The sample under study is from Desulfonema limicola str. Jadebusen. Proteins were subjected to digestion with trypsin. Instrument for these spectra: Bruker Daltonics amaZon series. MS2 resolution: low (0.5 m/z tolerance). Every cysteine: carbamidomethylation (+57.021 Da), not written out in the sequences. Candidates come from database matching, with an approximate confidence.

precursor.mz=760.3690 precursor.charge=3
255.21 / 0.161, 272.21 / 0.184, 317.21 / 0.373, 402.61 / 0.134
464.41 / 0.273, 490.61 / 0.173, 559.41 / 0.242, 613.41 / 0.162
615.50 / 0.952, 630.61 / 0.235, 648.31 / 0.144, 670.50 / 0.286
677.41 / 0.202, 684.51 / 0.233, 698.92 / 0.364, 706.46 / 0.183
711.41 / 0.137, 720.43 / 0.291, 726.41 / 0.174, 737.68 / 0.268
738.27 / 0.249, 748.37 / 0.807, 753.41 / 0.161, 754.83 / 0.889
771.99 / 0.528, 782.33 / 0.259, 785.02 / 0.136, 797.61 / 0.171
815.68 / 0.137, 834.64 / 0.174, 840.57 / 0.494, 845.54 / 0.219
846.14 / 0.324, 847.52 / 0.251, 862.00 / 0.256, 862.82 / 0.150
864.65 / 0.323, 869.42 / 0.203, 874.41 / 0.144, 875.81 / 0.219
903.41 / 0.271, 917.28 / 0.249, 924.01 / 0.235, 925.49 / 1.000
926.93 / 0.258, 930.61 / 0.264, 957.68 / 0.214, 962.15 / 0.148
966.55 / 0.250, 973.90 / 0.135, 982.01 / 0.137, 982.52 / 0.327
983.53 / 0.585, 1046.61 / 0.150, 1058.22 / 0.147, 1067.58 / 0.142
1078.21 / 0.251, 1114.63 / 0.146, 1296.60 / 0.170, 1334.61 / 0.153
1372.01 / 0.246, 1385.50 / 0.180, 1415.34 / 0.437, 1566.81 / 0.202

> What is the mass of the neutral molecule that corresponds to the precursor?
Taking the proton mass 1.00728 off the m/z and then multiplying by 3 gives 2278.085 Da.

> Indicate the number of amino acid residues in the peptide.
20 amino acid residues.

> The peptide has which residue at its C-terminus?
Lysine (K).

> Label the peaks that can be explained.
y5 (670.50) | y7 +GI (840.57) | y8 2+ +S (464.41) | y14 2+ (771.99) | y15 2+ +F (845.54) | y16 2+ +C (925.49) | y17 2+ +L (982.01) | b3 +SDN (317.21) | b11 2+ (648.31) | y9-H2O (966.55) | y13-H2O 2+ (698.92) | b7-H2O (847.52) | b13-H2O 2+ (711.41) | b19-H2O 2+ (1058.22) | b13 2+ or b6-NH3 (720.43) | parent-H2O 3+ (754.83)

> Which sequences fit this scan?
SDNLCFKPGFEGSGIYCVTK
P(correct): 0.99
Could also be: none close

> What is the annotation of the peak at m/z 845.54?
The peak at m/z 845.54 is y15 2+: the last 15 residues (FKPGFEGSGIYCVTK), charge 2+.

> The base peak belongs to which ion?
m/z 925.49 is assigned as y16 2+, that is, the last 16 residues (CFKPGFEGSGIYCVTK), charge 2+.